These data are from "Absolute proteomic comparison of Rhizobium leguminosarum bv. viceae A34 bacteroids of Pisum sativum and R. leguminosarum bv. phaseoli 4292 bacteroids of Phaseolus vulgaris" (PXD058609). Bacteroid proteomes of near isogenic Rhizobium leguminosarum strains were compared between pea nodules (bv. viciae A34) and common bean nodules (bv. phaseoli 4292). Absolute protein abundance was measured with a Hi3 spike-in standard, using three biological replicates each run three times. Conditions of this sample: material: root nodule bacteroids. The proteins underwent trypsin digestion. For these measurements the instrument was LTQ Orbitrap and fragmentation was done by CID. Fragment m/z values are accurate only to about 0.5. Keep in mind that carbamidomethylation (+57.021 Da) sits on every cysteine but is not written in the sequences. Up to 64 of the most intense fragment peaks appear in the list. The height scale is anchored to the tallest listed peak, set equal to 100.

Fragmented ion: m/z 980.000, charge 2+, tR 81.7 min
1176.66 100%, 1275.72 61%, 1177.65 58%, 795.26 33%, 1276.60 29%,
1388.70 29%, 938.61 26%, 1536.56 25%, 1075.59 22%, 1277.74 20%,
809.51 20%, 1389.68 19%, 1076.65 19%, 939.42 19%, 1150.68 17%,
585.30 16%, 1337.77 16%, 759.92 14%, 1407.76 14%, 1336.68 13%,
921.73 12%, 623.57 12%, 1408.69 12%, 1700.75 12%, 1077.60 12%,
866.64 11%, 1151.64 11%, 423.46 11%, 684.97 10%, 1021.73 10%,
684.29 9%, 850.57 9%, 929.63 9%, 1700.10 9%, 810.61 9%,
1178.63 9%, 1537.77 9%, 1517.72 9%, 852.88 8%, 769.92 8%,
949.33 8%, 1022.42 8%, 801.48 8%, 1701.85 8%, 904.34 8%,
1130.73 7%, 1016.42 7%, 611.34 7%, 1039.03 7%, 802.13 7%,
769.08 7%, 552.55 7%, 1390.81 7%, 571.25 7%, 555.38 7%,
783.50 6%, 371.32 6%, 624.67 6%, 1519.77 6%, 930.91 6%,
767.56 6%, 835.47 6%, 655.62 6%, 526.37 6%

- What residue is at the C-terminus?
  K = lysine.

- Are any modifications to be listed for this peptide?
  No reportable modification.

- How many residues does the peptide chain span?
  It contains 17 residues.

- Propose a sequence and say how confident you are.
  VGVDAEIVTHEWAEYLK
Reliability: 0.99

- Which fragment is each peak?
  371.32 b4+, 423.46 y3+, 552.55 y4+, 571.25 b6+, 623.57 y5+, 624.67 y5+ iso1, 684.29 b7+, 769.08 b14++, 783.50 b8+, 795.26 y13++, 809.51 y6+, 810.61 y6+ iso1, 850.57 b15++, 938.61 y7+, 939.42 y7+ iso1, 1021.73 b10+, 1075.59 y8+, 1150.68 b11+, 1151.64 b11+ iso1, 1176.66 y9+, 1177.65 y9+ iso1, 1275.72 y10+, 1276.60 y10+ iso1, 1336.68 b12+, 1388.70 y11+, 1389.68 y11+ iso1, 1407.76 b13+, 1408.69 b13+ iso1, 1517.72 y12+, 1519.77 b14-NH3+

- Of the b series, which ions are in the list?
  b4, b6, b7, b8, b10, b11, b12, b13, b14 and b15.